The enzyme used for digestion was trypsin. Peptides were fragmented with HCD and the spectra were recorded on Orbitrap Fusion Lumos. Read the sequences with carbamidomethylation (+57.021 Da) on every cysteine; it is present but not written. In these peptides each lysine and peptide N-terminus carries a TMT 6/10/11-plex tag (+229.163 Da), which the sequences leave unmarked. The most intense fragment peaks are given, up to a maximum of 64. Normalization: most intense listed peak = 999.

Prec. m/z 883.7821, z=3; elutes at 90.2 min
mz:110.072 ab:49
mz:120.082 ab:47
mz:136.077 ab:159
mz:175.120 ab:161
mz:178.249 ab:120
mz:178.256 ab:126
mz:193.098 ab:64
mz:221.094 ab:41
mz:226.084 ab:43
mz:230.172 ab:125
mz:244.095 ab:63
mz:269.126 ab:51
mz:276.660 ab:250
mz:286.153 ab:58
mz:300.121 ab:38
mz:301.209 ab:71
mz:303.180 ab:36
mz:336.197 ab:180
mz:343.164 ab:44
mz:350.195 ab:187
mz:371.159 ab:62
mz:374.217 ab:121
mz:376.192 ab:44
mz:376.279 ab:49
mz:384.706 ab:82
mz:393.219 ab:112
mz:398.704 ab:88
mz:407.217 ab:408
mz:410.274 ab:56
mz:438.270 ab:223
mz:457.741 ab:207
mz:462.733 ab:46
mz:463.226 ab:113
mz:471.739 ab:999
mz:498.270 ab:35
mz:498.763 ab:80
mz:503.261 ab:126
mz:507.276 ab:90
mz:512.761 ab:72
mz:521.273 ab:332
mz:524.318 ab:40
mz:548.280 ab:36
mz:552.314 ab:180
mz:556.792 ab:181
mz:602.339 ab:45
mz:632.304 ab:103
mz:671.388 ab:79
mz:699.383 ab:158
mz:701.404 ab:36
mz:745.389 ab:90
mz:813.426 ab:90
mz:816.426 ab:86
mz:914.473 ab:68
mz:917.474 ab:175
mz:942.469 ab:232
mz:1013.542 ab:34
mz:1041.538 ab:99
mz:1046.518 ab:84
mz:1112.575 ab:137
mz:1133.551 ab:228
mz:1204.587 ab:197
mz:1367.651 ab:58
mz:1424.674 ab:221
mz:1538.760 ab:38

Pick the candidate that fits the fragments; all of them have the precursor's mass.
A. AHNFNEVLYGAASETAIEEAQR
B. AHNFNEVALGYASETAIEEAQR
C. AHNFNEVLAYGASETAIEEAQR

AHNFNEVALGYASETAIEEAQR, option B.

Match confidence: high
Labelled peaks:
m/z 110.072: Imm-H
m/z 120.082: Imm-F
m/z 136.077: Imm-Y
m/z 175.120: y(1)
m/z 193.098: GY-CO internal
m/z 221.094: GY internal
m/z 226.084: NE-H2O internal
m/z 230.172: cleaved tag
m/z 244.095: NE internal
m/z 276.660: b(3)(2+)
m/z 286.153: y(2)-NH3
m/z 301.209: b(1)
m/z 303.180: y(2)
m/z 343.164: NEV internal
m/z 350.195: b(4)(2+)
m/z 374.217: y(3)
m/z 398.704: b(5)-NH3(2+)
m/z 407.217: b(5)(2+)
m/z 410.274: a(2)
m/z 438.270: b(2)
m/z 462.733: b(6)-H2O(2+)
m/z 463.226: b(6)-NH3(2+)
m/z 471.739: b(6)(2+)
m/z 503.261: y(4)
m/z 512.761: b(7)-NH3(2+)
m/z 521.273: b(7)(2+)
m/z 524.318: a(3)
m/z 548.280: b(8)-NH3(2+)
m/z 552.314: b(3)
m/z 556.792: b(8)(2+)
m/z 632.304: y(5)
m/z 671.388: a(4)
m/z 699.383: b(4)
m/z 745.389: y(6)
m/z 813.426: b(5)
m/z 816.426: y(7)
m/z 914.473: a(6)
m/z 917.474: y(8)
m/z 942.469: b(6)
m/z 1013.542: a(7)
m/z 1041.538: b(7)
m/z 1046.518: y(9)
m/z 1112.575: b(8)
m/z 1133.551: y(10)
m/z 1204.587: y(11)
m/z 1367.651: y(12)
m/z 1424.674: y(13)